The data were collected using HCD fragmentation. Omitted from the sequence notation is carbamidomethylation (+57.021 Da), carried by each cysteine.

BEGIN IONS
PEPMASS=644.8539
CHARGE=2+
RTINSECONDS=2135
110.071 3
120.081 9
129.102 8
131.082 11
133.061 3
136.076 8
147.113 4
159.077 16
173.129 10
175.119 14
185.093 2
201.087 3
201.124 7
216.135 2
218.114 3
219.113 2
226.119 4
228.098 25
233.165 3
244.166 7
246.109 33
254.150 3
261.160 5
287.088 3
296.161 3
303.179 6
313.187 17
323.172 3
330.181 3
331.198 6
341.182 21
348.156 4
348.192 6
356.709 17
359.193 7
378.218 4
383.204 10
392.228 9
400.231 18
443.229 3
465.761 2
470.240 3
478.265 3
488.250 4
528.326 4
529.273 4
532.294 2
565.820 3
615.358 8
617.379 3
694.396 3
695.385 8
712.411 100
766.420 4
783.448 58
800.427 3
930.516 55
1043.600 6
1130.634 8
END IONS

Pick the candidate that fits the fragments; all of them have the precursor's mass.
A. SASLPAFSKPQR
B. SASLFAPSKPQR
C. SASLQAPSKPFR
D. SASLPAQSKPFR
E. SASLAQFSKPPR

Answer: B (SASLFAPSKPQR).

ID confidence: high
Peak labels:
ion	m/z
y6	712.411
y7	783.448
y8	930.516
b3	246.109
b3-H2O	228.098
b4-H2O	341.182
y3	400.231
y6(2+)	356.709
int. PSK	313.187
b2	159.077
y1	175.119
a2	131.082
int. SL-CO	173.129
y3-NH3	383.204
F immonium	120.081
y7(2+)	392.228
y5	615.358
y10	1130.634
y6-NH3	695.385
int. SL	201.124
b4	359.193
y9	1043.600
y2	303.179
y6-NH3(2+)	348.192
a4	331.198
int. LF	261.160
int. PQ	226.119
y4	528.326
b5-H2O	488.250
y7-NH3	766.420
int. LF-CO	233.165
a3	218.114
y10(2+)	565.820
y6-H2O	694.396
y8(2+)	465.761
int. PS	185.093
int. SK	216.135
int. FA	219.113